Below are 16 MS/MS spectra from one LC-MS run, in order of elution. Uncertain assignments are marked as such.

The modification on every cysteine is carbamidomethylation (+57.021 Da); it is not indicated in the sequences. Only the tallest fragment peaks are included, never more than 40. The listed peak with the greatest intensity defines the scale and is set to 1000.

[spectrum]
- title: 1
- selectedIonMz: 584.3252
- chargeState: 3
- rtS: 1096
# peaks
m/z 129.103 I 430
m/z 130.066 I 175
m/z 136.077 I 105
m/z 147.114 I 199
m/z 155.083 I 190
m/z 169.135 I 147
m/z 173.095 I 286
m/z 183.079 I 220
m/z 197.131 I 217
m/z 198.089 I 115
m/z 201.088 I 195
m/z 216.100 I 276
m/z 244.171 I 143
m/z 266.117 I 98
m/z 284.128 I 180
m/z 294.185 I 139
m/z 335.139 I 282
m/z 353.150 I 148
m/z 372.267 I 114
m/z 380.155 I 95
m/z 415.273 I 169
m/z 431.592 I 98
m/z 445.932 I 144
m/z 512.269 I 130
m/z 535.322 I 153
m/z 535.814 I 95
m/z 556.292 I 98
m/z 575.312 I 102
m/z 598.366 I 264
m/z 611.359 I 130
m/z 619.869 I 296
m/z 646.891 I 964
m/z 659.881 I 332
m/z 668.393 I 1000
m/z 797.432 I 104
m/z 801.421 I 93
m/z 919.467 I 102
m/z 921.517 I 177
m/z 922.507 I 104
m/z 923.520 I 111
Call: EATNPPVIQEEKPK[Carbamyl]K
Assignment confidence: 0.20
Alternatives: EATNPPVIQEEK[Carbamyl]PKK 0.15
The doubt is over which residue is modified.
Identified fragments, taking the likeliest candidate:
m/z 129.103: y1-H2O
m/z 147.114: y1
m/z 173.095: a2
m/z 183.079: b2-H2O
m/z 201.088: b2
m/z 284.128: b3-H2O
m/z 294.185: PPV internal
m/z 415.273: y3
m/z 611.359: y10-NH3(2+)
m/z 619.869: y10(2+)
m/z 659.881: y11-NH3(2+)
m/z 668.393: y11(2+)

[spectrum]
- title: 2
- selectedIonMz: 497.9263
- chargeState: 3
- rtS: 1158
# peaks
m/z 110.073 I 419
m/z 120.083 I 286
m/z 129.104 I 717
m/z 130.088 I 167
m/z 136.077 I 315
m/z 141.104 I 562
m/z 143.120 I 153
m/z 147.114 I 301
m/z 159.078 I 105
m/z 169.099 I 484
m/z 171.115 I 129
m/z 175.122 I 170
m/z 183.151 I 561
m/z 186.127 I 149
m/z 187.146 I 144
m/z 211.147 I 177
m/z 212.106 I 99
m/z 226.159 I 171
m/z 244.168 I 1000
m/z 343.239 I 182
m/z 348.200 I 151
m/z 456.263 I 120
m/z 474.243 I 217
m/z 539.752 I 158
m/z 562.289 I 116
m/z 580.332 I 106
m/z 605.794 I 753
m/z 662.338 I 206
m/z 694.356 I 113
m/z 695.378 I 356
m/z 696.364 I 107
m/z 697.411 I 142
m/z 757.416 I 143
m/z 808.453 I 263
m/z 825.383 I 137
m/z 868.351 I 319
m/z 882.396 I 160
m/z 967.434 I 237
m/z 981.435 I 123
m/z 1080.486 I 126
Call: APISGGDHAEVDVPK
Assignment confidence: 0.90
Chemical formula: C64H102N18O23
Error: +13.8 ppm
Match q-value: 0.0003
Stretches of unproven order: S4-H8, A9-D12
Identified fragments:
m/z 110.073: immonium H
m/z 129.104: y1-H2O
m/z 130.088: y1-NH3
m/z 141.104: a2
m/z 147.114: y1
m/z 169.099: b2
m/z 183.151: PI-CO internal
m/z 211.147: PI internal
m/z 226.159: y2-H2O
m/z 244.168: y2
m/z 343.239: y3
m/z 474.243: y14(3+)
m/z 605.794: y12(2+)
m/z 662.338: y13(2+)
m/z 757.416: y7

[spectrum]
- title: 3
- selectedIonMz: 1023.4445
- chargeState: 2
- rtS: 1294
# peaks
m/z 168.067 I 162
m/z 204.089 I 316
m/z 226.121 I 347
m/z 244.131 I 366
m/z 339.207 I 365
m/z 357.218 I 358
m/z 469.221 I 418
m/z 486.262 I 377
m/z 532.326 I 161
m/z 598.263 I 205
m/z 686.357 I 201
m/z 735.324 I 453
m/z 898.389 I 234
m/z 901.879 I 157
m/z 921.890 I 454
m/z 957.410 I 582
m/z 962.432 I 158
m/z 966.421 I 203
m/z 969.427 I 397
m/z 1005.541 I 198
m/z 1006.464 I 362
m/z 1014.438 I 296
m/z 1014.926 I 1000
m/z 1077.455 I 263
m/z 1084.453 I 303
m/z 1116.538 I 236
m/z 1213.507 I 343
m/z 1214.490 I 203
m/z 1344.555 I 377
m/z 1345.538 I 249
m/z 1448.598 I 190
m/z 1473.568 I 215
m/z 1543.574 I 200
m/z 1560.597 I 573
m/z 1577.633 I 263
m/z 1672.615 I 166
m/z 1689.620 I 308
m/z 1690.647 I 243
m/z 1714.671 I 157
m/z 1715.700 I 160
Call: DKLESEMEDAYHEHQAN
Assignment confidence: 0.99
Chemical formula: C84H124N24O34S
Error: +15.2 ppm
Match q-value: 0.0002
Stretches of unproven order: D1-K2
Identified fragments:
m/z 226.121: b2-H2O
m/z 244.131: b2
m/z 339.207: b3-H2O
m/z 357.218: b3
m/z 469.221: y4
m/z 486.262: b4
m/z 598.263: y5
m/z 735.324: y6
m/z 898.389: y7
m/z 901.879: y15(2+)
m/z 921.890: b15(2+)
m/z 957.410: b16(2+)
m/z 962.432: b8
m/z 969.427: y8
m/z 1014.438: precursor-H2O(2+)
m/z 1014.926: precursor-NH3(2+)
m/z 1077.455: b9
m/z 1084.453: y9
m/z 1213.507: y10
m/z 1344.555: y11
m/z 1448.598: b12
m/z 1473.568: y12
m/z 1543.574: y13-NH3
m/z 1560.597: y13
m/z 1577.633: b13
m/z 1672.615: y14-NH3
m/z 1689.620: y14
m/z 1714.671: b14

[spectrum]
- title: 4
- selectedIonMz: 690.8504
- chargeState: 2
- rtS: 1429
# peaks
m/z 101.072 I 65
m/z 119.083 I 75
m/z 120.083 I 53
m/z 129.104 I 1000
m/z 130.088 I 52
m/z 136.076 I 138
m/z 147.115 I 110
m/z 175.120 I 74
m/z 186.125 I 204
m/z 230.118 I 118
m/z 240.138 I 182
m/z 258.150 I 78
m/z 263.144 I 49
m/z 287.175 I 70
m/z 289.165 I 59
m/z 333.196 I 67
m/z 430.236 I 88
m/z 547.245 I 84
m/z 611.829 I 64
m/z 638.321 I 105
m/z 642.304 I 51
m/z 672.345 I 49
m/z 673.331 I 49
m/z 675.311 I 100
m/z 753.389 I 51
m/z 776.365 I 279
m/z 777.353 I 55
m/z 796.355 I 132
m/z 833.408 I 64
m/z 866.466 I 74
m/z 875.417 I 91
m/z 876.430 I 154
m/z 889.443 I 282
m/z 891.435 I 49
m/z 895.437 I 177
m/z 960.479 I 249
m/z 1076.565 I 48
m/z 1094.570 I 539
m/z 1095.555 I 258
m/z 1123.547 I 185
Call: ADVSIVYDQQSR
Assignment confidence: 0.75
Identified fragments:
m/z 101.072: immonium Q
m/z 136.076: immonium Y
m/z 175.120: y1
m/z 796.355: y6
m/z 895.437: y7
m/z 1095.555: y9

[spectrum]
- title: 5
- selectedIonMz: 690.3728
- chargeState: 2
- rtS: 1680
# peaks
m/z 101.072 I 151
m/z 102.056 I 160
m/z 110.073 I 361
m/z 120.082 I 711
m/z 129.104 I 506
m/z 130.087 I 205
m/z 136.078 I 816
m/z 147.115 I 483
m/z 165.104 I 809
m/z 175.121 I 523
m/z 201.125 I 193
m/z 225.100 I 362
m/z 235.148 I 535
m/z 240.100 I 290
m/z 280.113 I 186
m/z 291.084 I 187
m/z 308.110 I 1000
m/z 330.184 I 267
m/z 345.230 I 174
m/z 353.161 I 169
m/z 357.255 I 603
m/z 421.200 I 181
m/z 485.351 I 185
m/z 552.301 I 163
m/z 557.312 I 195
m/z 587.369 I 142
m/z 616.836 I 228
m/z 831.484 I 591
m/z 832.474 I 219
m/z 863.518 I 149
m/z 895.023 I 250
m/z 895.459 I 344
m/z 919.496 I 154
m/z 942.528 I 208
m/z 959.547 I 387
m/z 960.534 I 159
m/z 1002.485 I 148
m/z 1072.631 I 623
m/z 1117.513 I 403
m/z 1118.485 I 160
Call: FCLQSCVKPLK
Assignment confidence: 0.99
Chemical formula: C61H102N16O16S2
Error: +15.2 ppm
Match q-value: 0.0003
Stretches of unproven order: S5-V7, P9-L10
Identified fragments:
m/z 101.072: immonium Q
m/z 120.082: immonium F
m/z 129.104: y1-H2O
m/z 130.087: y1-NH3
m/z 147.115: y1
m/z 280.113: a2
m/z 308.110: b2
m/z 357.255: y3
m/z 421.200: b3
m/z 485.351: y4
m/z 616.836: y10(2+)
m/z 831.484: y7
m/z 942.528: y8-NH3
m/z 959.547: y8
m/z 1072.631: y9

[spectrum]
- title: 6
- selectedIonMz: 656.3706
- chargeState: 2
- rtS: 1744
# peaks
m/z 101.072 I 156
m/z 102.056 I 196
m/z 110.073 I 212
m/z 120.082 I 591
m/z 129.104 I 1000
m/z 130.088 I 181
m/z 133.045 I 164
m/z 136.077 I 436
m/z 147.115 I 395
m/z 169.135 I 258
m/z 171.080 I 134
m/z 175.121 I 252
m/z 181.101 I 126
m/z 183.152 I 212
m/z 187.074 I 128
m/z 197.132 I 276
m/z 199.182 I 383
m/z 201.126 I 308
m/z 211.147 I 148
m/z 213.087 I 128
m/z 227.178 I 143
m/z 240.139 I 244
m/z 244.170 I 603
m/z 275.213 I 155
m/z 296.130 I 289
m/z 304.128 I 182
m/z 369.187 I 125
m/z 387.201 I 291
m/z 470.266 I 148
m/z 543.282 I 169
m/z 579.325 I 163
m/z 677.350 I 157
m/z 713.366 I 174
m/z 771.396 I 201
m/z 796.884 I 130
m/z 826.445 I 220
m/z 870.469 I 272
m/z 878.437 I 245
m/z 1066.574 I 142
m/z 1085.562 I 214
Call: IICVLGHVDTGK
Assignment confidence: 0.70
Identified fragments:
m/z 110.073: immonium H
m/z 129.104: y1-H2O
m/z 130.088: y1-NH3
m/z 133.045: immonium C(cam)
m/z 147.115: y1
m/z 199.182: a2
m/z 227.178: b2
m/z 543.282: y10(2+)
m/z 713.366: y7
m/z 826.445: y8
m/z 1085.562: y10

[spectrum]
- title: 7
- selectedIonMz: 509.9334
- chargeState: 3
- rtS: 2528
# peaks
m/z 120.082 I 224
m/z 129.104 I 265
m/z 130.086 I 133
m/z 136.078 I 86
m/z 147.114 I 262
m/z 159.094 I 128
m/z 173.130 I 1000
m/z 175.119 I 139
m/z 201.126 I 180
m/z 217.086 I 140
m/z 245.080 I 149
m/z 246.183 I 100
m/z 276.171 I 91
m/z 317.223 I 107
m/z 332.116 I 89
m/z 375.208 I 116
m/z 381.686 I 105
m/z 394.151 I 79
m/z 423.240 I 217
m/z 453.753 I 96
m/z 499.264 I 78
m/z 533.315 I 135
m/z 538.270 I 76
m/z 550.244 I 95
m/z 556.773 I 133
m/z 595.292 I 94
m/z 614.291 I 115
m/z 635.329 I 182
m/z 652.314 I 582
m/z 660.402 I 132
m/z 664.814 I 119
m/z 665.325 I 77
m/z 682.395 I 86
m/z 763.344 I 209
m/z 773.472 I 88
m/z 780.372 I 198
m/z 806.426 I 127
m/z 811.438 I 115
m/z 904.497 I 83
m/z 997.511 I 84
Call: IKDFMIQGGDFTR
Assignment confidence: 0.99
Chemical formula: C68H106N18O20S
Error: +15.2 ppm
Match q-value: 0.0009
Stretches of unproven order: I1-M5
Identified fragments:
m/z 120.082: immonium F
m/z 175.119: y1
m/z 276.171: y2
m/z 381.686: y7-H2O(2+)
m/z 394.151: DFM internal
m/z 423.240: y3
m/z 538.270: y4
m/z 595.292: y5
m/z 635.329: b5
m/z 652.314: y6
m/z 763.344: y7-NH3
m/z 780.372: y7

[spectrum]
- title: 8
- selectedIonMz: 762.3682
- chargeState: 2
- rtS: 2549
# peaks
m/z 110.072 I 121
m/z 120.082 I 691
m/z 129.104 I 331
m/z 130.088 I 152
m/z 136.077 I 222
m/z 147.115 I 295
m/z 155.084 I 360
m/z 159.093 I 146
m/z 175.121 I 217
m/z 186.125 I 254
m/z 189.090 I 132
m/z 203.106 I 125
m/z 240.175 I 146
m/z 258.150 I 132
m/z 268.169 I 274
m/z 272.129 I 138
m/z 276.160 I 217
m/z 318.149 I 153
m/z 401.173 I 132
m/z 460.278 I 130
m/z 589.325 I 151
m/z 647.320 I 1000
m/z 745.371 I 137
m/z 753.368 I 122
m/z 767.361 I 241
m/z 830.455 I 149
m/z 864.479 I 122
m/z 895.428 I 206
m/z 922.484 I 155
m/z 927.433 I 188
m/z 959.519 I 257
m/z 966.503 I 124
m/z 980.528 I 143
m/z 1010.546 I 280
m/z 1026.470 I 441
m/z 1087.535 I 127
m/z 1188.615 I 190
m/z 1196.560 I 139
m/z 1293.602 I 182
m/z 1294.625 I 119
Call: ETPGIMQFTNEEK
Assignment confidence: 0.99
Chemical formula: C65H102N16O24S
Error: +16.1 ppm
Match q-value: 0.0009
Stretches of unproven order: E1-T2, G4-I5, F8-E11
Identified fragments:
m/z 120.082: immonium F
m/z 129.104: y1-H2O
m/z 130.088: y1-NH3
m/z 147.115: y1
m/z 155.084: PG internal
m/z 203.106: a2
m/z 258.150: y2-H2O
m/z 268.169: PGI internal
m/z 276.160: y2
m/z 647.320: y11(2+)
m/z 753.368: precursor-H2O(2+)
m/z 767.361: y6
m/z 895.428: y7
m/z 1026.470: y8
m/z 1196.560: y10

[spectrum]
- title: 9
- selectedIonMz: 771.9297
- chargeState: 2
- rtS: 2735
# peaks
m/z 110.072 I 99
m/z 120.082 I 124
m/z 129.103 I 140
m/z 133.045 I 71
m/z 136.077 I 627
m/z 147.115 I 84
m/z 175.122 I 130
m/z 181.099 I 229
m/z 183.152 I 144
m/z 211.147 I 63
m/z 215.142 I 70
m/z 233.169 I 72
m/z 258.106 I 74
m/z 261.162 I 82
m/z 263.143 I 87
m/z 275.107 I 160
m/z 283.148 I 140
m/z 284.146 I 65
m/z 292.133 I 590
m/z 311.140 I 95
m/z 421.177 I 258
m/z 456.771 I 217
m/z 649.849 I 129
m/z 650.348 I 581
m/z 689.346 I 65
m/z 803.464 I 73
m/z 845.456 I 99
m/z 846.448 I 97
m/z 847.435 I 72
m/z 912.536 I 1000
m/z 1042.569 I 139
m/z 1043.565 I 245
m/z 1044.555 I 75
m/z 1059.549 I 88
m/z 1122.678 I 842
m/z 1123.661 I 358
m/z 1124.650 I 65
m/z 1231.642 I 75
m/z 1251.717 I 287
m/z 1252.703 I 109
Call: YQEPIPTAQLVQR
Assignment confidence: 0.75
Identified fragments:
m/z 136.077: immonium Y
m/z 175.122: y1
m/z 183.152: PI-CO internal
m/z 211.147: PI internal
m/z 275.107: b2-NH3
m/z 292.133: b2
m/z 421.177: b3
m/z 456.771: y8(2+)
m/z 912.536: y8
m/z 1122.678: y10
m/z 1251.717: y11

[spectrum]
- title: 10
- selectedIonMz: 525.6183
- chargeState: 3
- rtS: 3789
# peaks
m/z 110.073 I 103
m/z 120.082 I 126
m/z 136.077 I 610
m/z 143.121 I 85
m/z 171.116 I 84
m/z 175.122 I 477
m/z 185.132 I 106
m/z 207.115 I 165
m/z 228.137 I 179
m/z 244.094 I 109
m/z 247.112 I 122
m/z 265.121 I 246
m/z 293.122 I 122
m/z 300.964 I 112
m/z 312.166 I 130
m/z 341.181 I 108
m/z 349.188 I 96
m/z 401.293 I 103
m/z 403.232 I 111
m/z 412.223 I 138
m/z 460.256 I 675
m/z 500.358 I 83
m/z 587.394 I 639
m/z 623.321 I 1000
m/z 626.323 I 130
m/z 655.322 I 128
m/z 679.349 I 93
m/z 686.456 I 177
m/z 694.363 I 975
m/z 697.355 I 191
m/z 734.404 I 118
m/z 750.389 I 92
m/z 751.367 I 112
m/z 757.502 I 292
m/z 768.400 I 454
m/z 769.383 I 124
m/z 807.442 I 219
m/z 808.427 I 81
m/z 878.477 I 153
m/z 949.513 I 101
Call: INEPTAAAIAYGLDR
Assignment confidence: 0.99
Chemical formula: C69H111N19O23
Error: +14.6 ppm
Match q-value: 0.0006
Stretches of unproven order: I1-N2, E3-A6, L13-D14
Identified fragments:
m/z 136.077: immonium Y
m/z 143.121: GL-CO internal
m/z 171.116: GL internal
m/z 175.122: y1
m/z 185.132: AI internal
m/z 228.137: b2
m/z 244.094: NE internal
m/z 312.166: y5(2+)
m/z 403.232: y3
m/z 412.223: PTAAA internal
m/z 460.256: y4
m/z 623.321: y5
m/z 626.323: b6
m/z 679.349: b7-H2O
m/z 694.363: y6
m/z 697.355: b7
m/z 750.389: b8-H2O
m/z 751.367: b8-NH3
m/z 768.400: b8
m/z 807.442: y7
m/z 878.477: y8
m/z 949.513: y9

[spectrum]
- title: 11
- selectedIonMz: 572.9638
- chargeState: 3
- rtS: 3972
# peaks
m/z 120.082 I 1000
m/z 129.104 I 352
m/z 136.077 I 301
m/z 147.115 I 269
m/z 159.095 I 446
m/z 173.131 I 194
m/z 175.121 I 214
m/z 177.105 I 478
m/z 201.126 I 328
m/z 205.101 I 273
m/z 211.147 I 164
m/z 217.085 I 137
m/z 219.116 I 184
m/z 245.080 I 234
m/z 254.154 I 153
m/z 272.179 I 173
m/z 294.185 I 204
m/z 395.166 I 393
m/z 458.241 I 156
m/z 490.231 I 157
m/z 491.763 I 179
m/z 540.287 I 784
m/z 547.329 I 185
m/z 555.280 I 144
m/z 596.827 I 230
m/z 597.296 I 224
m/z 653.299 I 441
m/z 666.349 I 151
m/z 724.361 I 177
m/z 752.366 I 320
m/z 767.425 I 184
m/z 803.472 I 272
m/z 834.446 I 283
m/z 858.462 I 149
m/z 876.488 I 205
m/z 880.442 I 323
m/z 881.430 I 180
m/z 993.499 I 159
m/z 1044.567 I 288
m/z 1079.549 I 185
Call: DNQPGVLIQVYEGER
Assignment confidence: 0.80
Identified fragments:
m/z 136.077: immonium Y
m/z 175.121: y1
m/z 490.231: y4
m/z 653.299: y5
m/z 724.361: b7
m/z 752.366: y6
m/z 880.442: y7
m/z 993.499: y8

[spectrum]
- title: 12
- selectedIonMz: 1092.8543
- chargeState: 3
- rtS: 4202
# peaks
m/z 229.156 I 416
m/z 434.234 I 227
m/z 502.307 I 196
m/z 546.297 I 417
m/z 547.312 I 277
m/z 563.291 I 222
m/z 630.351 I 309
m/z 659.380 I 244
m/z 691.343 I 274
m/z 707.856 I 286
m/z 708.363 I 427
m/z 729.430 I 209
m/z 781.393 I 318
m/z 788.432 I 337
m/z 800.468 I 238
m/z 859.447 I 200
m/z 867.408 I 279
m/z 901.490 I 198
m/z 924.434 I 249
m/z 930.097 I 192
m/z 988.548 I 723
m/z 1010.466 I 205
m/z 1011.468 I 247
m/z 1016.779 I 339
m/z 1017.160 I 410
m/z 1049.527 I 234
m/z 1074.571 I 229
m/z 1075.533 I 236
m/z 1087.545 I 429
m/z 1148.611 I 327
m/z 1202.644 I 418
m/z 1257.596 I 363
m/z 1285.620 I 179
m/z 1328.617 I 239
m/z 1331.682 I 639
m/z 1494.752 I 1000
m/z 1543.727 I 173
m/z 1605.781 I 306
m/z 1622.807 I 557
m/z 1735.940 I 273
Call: GLTEGLHGFHVHEFGDNTAGCTSAGPHFNPL
Assignment confidence: 0.90
Chemical formula: C144H206N42O45S
Error: +17.3 ppm
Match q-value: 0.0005
Stretches of unproven order: G1-H7, G8-H10, V11-H12, F14-D16, G20-A24, G25-N29, P30-L31
Identified fragments:
m/z 229.156: y2
m/z 707.856: b13(2+)
m/z 708.363: b7
m/z 781.393: y7
m/z 867.408: b16(2+)
m/z 924.434: b17(2+)
m/z 1010.466: b19(2+)
m/z 1049.527: b10
m/z 1285.620: b12
m/z 1328.617: y13
m/z 1543.727: b14-H2O

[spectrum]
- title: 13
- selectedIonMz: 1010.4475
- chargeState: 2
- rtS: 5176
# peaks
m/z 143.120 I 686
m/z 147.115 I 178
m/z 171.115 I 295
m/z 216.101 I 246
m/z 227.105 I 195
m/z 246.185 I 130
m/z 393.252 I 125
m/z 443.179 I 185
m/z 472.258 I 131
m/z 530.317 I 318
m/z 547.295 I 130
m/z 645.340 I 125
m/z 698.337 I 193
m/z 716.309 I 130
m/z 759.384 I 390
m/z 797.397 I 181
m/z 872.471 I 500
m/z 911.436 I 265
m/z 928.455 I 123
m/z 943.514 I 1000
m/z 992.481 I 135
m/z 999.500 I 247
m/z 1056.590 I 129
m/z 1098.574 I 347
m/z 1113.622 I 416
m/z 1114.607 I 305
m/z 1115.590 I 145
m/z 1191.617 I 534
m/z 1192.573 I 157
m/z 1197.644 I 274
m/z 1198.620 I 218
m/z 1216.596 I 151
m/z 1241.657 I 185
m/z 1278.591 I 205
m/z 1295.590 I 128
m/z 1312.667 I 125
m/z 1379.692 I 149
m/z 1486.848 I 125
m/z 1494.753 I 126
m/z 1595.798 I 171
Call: SQFCTTGMDGGMSIWDVK
Assignment confidence: 0.80
Identified fragments:
m/z 147.115: y1
m/z 216.101: b2
m/z 246.185: y2
m/z 547.295: y4
m/z 1295.590: y12

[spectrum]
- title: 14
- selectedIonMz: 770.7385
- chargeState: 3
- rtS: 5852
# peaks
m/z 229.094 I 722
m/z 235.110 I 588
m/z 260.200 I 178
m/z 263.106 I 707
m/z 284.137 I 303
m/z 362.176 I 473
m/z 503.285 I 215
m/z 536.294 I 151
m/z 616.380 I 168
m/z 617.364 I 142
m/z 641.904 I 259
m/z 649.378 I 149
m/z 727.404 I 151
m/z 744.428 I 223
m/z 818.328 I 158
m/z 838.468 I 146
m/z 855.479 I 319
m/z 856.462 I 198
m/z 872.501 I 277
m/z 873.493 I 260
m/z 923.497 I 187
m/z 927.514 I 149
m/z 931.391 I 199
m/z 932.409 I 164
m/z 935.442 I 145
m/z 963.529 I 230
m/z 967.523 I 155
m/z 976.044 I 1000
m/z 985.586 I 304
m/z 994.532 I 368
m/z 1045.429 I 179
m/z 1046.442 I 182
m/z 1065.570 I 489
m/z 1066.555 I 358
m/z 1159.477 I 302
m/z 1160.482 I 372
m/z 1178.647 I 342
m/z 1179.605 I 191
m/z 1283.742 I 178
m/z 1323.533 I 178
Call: GGNMPGYLRPETAQGIFLNFK
Assignment confidence: 0.40
Identified fragments:
m/z 229.094: b3
m/z 838.468: y7
m/z 927.514: y16(2+)
m/z 967.523: y17-NH3(2+)
m/z 976.044: y17(2+)

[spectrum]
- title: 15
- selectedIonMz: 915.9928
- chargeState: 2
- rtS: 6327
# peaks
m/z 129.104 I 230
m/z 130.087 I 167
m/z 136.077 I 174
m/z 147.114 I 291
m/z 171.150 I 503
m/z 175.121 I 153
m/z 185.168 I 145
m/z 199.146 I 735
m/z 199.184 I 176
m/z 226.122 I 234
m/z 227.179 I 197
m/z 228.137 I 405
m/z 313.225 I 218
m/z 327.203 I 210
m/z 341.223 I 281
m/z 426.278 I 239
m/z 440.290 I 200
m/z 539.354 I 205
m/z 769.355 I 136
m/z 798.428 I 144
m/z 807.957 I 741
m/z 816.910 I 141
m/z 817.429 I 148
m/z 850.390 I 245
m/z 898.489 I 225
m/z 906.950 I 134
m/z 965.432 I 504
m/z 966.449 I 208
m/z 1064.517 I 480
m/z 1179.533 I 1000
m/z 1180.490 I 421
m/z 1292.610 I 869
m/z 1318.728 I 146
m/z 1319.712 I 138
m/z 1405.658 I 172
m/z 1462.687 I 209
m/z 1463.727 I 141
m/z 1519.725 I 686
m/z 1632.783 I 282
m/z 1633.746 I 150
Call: VVIGGLLDVDCSEDVIK
Assignment confidence: 0.99
Chemical formula: C79H135N19O28S
Error: +14.5 ppm
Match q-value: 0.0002
Stretches of unproven order: D8-V9, C11-I16
Identified fragments:
m/z 129.104: y1-H2O
m/z 130.087: y1-NH3
m/z 147.114: y1
m/z 171.150: a2
m/z 199.146: b2
m/z 327.203: VIGG internal
m/z 426.278: b5
m/z 539.354: b6
m/z 816.910: y15(2+)
m/z 850.390: y7
m/z 965.432: y8
m/z 1179.533: y10
m/z 1292.610: y11
m/z 1462.687: y13
m/z 1519.725: y14
m/z 1632.783: y15

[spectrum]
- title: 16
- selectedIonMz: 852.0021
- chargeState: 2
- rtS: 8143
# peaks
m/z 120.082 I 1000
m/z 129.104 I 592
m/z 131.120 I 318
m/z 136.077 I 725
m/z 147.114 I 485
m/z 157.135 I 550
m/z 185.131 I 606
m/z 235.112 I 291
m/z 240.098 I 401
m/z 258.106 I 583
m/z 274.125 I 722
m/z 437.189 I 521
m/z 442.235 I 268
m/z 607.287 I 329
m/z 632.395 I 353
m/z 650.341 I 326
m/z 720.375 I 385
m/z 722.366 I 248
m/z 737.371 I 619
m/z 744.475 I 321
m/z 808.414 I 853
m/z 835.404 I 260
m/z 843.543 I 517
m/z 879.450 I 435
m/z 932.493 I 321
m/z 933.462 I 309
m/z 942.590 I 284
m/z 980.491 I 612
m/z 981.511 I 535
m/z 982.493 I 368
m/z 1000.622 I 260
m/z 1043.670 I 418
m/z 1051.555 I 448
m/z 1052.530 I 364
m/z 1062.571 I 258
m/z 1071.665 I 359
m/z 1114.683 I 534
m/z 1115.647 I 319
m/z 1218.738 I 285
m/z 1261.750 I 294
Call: ALEQFATVVEAK[Carbamyl]LIK
Assignment confidence: 0.85
Chemical formula: C78H131N19O23
Error: +13.6 ppm
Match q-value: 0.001
Stretches of unproven order: A1-L2, E3-Q4, E10-I14
Identified fragments:
m/z 120.082: immonium F
m/z 129.104: y1-H2O
m/z 147.114: y1
m/z 157.135: a2
m/z 185.131: b2
m/z 442.235: b4
m/z 744.475: y6
m/z 843.543: y7
m/z 942.590: y8
m/z 1043.670: y9
m/z 1114.683: y10
m/z 1261.750: y11

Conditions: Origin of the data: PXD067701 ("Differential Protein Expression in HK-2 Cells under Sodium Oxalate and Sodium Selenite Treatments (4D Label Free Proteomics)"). Sample species: Homo sapiens. Conditions of this sample: strain: HK-2; material: cells. Peptides were produced with trypsin as the protease. These are HCD spectra acquired on Q Exactive.